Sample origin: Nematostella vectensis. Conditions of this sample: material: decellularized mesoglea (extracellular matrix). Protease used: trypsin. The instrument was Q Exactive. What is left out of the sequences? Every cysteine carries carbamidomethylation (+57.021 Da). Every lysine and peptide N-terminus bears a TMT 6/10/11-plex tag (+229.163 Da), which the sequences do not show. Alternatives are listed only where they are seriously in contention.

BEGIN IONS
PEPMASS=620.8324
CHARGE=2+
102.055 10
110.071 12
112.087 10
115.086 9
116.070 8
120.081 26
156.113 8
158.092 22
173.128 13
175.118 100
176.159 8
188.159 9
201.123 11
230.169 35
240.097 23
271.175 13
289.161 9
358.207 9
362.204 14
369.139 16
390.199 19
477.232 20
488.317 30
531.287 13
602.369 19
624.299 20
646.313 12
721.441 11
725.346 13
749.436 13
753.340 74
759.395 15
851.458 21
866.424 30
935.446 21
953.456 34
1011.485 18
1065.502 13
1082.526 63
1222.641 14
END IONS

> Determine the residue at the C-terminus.
Residue: arginine (R).

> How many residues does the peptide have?
8 residues in total.

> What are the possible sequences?
- CSFELSLR (confident)

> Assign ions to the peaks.
y1 175.118 | y4 488.317 | y7 851.458 | b1 390.199 | b2 477.232 | b3 624.299 | b4 753.340 | b5 866.424 | b6 953.456 | y1-17 158.092 | y2-17 271.175 | y3-17 358.207 | b6-18 935.446 | a1 362.204 | a4 725.346 | int LS-28 173.128 | int LS 201.123 | E immonium 102.055 | R-17 immonium 112.087 | F immonium 120.081 | tag ion 230.169

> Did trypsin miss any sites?
There are none.

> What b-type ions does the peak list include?
b1, b2, b3, b4, b5 and b6.